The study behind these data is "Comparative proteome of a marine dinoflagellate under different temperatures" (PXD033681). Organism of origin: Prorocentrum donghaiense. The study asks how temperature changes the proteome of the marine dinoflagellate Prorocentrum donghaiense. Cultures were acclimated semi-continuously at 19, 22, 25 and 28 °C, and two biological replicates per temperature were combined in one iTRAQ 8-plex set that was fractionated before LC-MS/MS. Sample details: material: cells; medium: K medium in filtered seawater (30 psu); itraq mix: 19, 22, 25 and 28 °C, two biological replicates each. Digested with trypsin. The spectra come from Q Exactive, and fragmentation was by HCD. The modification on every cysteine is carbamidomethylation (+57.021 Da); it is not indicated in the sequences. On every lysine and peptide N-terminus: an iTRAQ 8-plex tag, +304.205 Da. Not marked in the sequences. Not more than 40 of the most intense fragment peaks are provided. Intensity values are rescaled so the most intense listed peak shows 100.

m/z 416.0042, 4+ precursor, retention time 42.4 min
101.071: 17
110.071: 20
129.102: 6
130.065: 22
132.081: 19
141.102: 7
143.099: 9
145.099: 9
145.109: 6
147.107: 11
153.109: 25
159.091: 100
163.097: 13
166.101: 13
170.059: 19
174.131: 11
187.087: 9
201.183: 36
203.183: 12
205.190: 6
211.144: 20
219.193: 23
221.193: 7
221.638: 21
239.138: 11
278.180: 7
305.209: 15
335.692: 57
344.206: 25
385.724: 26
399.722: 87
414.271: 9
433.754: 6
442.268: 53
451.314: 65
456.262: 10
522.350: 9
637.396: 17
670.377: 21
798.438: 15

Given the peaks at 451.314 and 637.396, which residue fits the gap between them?
The match is tryptophan (W): gap 186.082, residue mass 186.079.

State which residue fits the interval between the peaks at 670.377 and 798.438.
The match is glutamine (Q): gap 128.061, residue mass 128.059.

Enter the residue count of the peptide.
A total of 8 residues.

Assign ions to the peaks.
imm(W) = 159.091 | b4++ = 399.722 | y1 = 451.314 | b3++ = 335.692 | b1 = 442.268 | b3 = 670.377 | b1++ = 221.638 | imm(H) = 110.071 | y2 = 637.396 | imm(Q) = 101.071 | b4 = 798.438 | whole tag = 305.209 | b5++ = 456.262 | a1 = 414.271 | b2++ = 278.180

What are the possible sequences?
* HIDQLLWK (confidence 0.99)

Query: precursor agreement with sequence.
The error is -2.7 ppm relative to the theoretical m/z of 416.0053.

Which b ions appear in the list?
b1, b2, b3, b4 and b5.

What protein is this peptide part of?
PH domain-containing protein (PCOR1329_LOCUS55202, A0ABN9V6T8, Prorocentrum cordatum), residues 623 to 630.

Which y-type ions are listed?
y1 and y2.